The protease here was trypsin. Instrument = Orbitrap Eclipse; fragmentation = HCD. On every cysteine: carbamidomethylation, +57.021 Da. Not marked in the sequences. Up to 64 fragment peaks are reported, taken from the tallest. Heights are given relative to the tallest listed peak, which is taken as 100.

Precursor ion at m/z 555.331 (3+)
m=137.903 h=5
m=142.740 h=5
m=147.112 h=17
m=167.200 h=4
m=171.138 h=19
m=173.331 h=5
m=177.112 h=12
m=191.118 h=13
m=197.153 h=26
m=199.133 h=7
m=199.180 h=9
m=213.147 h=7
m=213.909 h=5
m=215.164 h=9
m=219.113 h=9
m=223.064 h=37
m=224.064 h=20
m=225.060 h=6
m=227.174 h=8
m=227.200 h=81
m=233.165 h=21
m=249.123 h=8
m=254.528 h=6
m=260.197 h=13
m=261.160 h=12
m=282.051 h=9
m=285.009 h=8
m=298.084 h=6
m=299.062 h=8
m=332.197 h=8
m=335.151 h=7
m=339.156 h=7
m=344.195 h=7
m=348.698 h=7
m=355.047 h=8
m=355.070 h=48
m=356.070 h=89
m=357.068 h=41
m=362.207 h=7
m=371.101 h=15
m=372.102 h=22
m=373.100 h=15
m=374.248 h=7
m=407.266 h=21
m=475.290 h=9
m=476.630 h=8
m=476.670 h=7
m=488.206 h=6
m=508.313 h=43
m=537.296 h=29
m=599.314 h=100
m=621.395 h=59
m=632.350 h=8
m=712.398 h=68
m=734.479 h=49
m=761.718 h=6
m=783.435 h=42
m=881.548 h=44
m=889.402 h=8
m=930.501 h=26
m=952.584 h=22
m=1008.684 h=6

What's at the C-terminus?
K, that is, lysine.

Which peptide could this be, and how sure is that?
KQAEAAIAFLITFIK [99%]

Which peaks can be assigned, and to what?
[(147.112, "y1 +K"), (260.197, "y2 +I"), (407.266, "y3 +F"), (508.313, "y4 +T"), (621.395, "y5 +I"), (734.479, "y6 +L"), (881.548, "y7 +F"), (952.584, "y8 +A"), (599.314, "b6"), (712.398, "b7 +I"), (783.435, "b8 +A"), (930.501, "b9 +F"), (191.118, "int(AF-CO)"), (199.180, "int(LI-CO)"), (219.113, "int(AF)"), (227.174, "int(LI)"), (233.165, "int(FL-CO)"), (249.123, "int(TF)"), (261.160, "int(FL)"), (332.197, "int(IAF)"), (344.195, "int(ITF-H2O)"), (362.207, "int(ITF)"), (475.290, "int(FLIT)")]

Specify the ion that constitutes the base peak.
That's b6 at m/z 599.314, in other words the first 6 residues (KQAEAA), charge 1+.

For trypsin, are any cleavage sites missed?
n = 1; after K1.

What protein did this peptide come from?
RRP12-like protein (CG2691, Q9VYA7), residues 993 to 1007; number of other genes with the same peptide: 1.

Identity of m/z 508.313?
At m/z 508.313 the ion is y4, which denotes the last 4 residues (TFIK), charge 1+.